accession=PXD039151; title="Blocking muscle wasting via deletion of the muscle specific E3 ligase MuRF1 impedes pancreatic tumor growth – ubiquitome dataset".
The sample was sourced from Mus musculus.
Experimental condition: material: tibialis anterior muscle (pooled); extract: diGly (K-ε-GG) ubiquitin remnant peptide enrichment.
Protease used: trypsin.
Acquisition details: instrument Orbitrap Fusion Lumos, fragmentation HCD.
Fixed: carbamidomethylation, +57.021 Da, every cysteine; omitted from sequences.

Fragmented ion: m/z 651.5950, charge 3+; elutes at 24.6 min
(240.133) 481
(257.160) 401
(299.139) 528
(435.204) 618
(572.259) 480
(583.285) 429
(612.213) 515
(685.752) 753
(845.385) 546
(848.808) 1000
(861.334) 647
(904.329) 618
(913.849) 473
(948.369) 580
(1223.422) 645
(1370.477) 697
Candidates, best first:
1. KQYYFDCSCEHCQK [near certain, 99%]
Mass error: -1.0 ppm; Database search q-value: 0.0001; Measured neutral mass: 1951.763 Da; Order taken from the database: K1-Q2, C9-E10, C12-K14
Peak labels: b2-NH3+ (240.133), b2+ (257.160), y3+ (435.204), y4+ (572.259), b4+ (583.285), y9++ (612.213), y10++ (685.752), b6+ (845.385), y12++ (848.808), y6+ (861.334), y13-NH3++ (904.329), y7+ (948.369), y9+ (1223.422), y10+ (1370.477)